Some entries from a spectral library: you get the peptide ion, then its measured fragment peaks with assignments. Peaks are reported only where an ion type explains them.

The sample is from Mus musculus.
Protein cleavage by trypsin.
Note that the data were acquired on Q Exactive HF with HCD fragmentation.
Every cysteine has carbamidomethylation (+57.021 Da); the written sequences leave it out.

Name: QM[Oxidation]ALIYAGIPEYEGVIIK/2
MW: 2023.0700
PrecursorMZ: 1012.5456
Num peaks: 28
258.091 8 b2-H2O
259.073 17 b2-NH3
276.100 21 b2
329.126 12 b3-H2O
330.111 77 b3-NH3
347.137 27 b3
373.281 12 y3
390.164 10 int(PEY)
442.210 22 b4-H2O
443.195 60 b4-NH3
460.222 35 b4
519.207 12 int(PEYE)
529.370 18 y5
545.311 7 a5
555.291 14 b5-H2O
556.281 31 b5-NH3
573.305 20 b5
576.226 10 int(PEYEG)
675.295 21 int(PEYEGV)
719.343 7 b6-NH3
790.378 9 b7-NH3
821.471 11 y7
959.492 11 b9-H2O
1047.570 100 y9
1217.674 40 y11
1288.716 33 y12
1451.779 56 y13
1564.860 20 y14
Posterior probability: 99%